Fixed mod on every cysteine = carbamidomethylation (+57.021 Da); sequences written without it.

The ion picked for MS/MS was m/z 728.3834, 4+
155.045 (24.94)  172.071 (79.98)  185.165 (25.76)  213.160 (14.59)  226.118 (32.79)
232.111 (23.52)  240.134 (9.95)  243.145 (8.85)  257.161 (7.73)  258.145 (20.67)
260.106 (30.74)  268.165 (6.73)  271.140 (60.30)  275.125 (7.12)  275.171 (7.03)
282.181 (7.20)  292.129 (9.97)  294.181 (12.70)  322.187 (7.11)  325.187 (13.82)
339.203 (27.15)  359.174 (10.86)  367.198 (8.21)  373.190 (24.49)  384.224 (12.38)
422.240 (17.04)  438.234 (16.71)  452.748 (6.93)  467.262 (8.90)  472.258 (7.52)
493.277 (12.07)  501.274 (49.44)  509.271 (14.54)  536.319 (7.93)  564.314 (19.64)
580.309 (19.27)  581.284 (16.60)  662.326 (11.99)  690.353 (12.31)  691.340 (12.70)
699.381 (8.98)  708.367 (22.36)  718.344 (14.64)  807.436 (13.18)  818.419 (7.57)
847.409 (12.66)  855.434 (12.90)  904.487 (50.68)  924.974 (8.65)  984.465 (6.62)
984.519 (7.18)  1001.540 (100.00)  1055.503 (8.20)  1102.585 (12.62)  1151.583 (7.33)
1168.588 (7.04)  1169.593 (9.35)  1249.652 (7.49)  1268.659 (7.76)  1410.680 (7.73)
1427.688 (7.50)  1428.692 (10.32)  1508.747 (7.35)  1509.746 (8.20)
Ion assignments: 275.171: y2 +QK; 438.234: y3 +Y; 509.271: y4 +A; 580.309: y5 +A; 708.367: y6 +Q; 807.436: y7 +V; 904.487: y8 +P; 452.748: y8^2; 1001.540: y9 +P; 501.274: y9^2; 1102.585: y10 +T; 1249.652: y11 +F; 172.071: b2 +GN; 271.140: b3 +V; 384.224: b4 +L; 257.161: y2-18; 258.145: y2-17; 691.340: y6-17; 984.519: y9-17; 155.045: b2-17; 367.198: b4-17; 243.145: a3; 185.165: VL-28 internal; 213.160: VL internal; 232.111: VC-28 internal; 260.106: VC internal; 275.125: HH internal; 292.129: YQ internal; 294.181: PPV internal; 322.187: LAH internal; 325.187: PVQ internal; 359.174: VCV internal; 373.190: LVC internal; 422.240: PPVQ internal; 467.262: PVQAA internal; 472.258: VLVC internal; 493.277: PPVQA internal; 564.314: PPVQAA internal
First choice: GNVLVCVLAHHFGKEFTPPVQAAYQK
Chance of being right: 99%
Modified residues: only the fixed ones; Intensity explained: 74%; Protein's organism: Homo sapiens; Observed mass: 2909.504 Da

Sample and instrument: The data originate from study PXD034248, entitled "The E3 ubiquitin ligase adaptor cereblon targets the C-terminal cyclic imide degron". The specimen is from Homo sapiens. The digestion used trypsin. Ions fragmented via HCD.